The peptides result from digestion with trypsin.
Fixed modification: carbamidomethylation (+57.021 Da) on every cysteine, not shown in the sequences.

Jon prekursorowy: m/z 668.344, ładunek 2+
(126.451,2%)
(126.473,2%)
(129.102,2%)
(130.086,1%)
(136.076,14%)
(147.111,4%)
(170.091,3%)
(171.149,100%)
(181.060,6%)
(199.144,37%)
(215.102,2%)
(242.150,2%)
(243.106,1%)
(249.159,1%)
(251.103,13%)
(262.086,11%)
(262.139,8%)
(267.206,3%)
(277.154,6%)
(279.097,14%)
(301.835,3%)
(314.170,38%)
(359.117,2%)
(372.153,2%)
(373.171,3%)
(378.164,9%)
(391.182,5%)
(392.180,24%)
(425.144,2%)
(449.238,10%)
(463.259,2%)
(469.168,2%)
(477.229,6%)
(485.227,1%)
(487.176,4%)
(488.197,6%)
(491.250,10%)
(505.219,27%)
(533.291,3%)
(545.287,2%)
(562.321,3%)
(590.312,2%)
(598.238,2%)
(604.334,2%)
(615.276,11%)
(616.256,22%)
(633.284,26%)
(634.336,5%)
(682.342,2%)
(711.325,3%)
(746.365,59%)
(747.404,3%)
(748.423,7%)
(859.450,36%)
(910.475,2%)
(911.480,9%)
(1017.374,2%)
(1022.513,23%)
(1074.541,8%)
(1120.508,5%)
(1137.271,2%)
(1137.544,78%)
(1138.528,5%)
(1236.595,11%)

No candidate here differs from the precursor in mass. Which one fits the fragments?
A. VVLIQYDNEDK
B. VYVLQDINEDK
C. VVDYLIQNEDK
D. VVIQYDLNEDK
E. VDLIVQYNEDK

The answer is C, VVDYLIQNEDK. Totals of matched b and y ions: 8 for A, 6 for B, 15 for C, 8 for D and 7 for E.

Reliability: 0.99
Explained peaks:
ion	m/z
y1 +K	147.111
y2 +D	262.139
y3 +E	391.182
y4 +N	505.219
y5 +Q	633.284
y6 +I	746.365
y7 +L	859.450
y8 +Y	1022.513
y9 +D	1137.544
y10 +V	1236.595
b2 +VV	199.144
b3 +D	314.170
b4 +Y	477.229
b5 +L	590.312
b9	1074.541
y1-H2O	129.102
y1-NH3	130.086
y3-H2O	373.171
y4-NH3	488.197
y5-H2O	615.276
y5-NH3	616.256
y9-NH3	1120.508
a2	171.149
a4	449.238
a5	562.321
internal-VD	215.102
internal-IQ	242.150
internal-QN	243.106
internal-YL-CO	249.159
internal-DY-CO	251.103
internal-YL	277.154
internal-DY	279.097
internal-NED	359.117
internal-VDY	378.164
internal-DYL	392.180
internal-QNED	487.176
internal-VDYL	491.250
Y immonium	136.076